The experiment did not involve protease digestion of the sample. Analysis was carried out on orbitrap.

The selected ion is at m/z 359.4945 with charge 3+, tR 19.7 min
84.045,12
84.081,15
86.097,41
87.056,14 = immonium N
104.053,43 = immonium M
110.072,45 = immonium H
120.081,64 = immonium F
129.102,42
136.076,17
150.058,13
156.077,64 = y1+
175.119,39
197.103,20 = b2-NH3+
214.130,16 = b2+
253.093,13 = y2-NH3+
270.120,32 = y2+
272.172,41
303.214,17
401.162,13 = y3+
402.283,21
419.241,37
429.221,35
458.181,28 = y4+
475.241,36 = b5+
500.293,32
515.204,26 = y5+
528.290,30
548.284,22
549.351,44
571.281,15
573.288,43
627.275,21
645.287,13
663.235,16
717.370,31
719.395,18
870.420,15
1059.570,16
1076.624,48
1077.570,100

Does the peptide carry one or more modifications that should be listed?
No, nothing to report.

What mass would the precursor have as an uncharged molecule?
By the relation M = (m/z − 1.00728) × 3, M is 1075.462 Da.

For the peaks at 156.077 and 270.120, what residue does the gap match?
Delta = 114.043; match: asparagine (N) (residue mass 114.043).

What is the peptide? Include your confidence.
GRFGGSGGMNH - confident
Likely interfering peptide: SRQGVFVKR, charge 3, m/z 359.55; its peaks: 175.119 is y1+; 303.214 is y2+; 402.283 is y3+; 429.221 is b4+; 528.290 is b5+; 549.351 is y4+